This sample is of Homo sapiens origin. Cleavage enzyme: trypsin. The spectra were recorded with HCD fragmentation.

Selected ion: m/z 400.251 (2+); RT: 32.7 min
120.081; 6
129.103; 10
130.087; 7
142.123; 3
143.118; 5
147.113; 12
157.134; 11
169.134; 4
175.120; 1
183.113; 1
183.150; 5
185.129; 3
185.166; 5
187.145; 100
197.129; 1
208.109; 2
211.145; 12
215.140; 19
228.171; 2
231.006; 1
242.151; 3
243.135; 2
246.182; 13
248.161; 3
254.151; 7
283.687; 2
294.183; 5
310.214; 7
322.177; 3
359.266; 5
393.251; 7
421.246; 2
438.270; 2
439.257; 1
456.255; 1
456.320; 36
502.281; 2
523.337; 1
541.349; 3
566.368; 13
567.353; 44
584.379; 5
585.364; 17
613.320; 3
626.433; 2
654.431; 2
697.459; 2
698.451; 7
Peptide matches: {"TLQ[Deamidated]PLVK": 0.95}
PTMs: deamidation on Q3; Elemental formula: C37H66N8O11; Theoretical neutral mass: 798.4851 Da; Explained intensity: 63%; Backbone bonds with an ion: 6 of 6; From protein: Vitrin (VIT, Q6UXI7); Species: Homo sapiens; Observed mass: 798.487 Da
Peak labels: 129.103 y1-H2O | 130.087 y1-NH3 | 147.113 y1 | 183.150 internal PL-CO | 187.145 a2 | 197.129 b2-H2O | 211.145 internal PL | 215.140 b2 | 228.171 y2-H2O | 243.135 internal LQ[Deamidated] | 246.182 y2 | 310.214 internal PLV | 359.266 y3 | 439.257 internal Q[Deamidated]PLV | 456.320 y4 | 585.364 y5 | 698.451 y6